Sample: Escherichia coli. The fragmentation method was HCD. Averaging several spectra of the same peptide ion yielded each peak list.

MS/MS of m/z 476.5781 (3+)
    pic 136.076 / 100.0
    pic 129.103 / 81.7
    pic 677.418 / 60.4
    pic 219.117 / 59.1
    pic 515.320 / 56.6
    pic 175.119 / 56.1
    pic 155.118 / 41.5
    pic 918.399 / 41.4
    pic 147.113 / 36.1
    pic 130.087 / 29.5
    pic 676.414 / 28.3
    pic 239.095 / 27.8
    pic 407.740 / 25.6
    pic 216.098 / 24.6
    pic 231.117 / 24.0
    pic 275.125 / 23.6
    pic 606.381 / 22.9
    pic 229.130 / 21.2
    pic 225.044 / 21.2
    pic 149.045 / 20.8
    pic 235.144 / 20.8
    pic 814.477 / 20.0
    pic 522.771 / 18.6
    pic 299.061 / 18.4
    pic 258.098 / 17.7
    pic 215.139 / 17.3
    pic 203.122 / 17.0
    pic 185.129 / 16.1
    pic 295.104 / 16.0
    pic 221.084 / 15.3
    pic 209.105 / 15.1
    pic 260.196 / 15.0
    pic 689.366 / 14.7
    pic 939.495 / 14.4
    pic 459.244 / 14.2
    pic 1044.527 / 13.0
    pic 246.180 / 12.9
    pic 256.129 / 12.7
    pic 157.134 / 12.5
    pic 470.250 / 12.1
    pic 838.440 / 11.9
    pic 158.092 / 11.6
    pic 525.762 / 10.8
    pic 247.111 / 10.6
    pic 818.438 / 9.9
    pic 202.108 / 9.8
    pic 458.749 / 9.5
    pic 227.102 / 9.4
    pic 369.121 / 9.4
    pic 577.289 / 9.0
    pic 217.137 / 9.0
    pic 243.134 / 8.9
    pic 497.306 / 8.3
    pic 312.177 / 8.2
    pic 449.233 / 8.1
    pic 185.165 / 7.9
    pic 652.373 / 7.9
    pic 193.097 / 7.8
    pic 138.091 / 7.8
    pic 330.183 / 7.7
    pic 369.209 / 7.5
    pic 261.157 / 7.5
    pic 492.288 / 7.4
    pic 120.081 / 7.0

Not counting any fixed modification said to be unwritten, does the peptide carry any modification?
Yes, the following: oxidation on M1.

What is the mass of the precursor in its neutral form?
1426.712 Da, i.e. (m/z − 1.00728) × 3.

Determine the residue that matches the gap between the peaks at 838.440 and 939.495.
For a gap of 101.055, the match is threonine (T), with residue mass 101.048.

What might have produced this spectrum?
M[Oxidation]VLETGEHPGTLK
Confidence: high

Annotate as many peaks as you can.
y1-H2O+ (129.103) | y1-NH3+ (130.087) | y1+ (147.113) | a2+ (219.117) | b2+ (247.111) | int. PGT (256.129) | y2+ (260.196) | int. PGTL (369.209) | y9++ (470.250) | y5-H2O+ (497.306) | y5+ (515.320) | y10-H2O++ (525.762) | y6+ (652.373) | y8+ (838.440) | y9+ (939.495)

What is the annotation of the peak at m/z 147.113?
m/z 147.113 is due to y1+, that is, the last residue (K), charge 1+.

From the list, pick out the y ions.
y1, y2, y5, y6, y8 and y9.

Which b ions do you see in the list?
b2.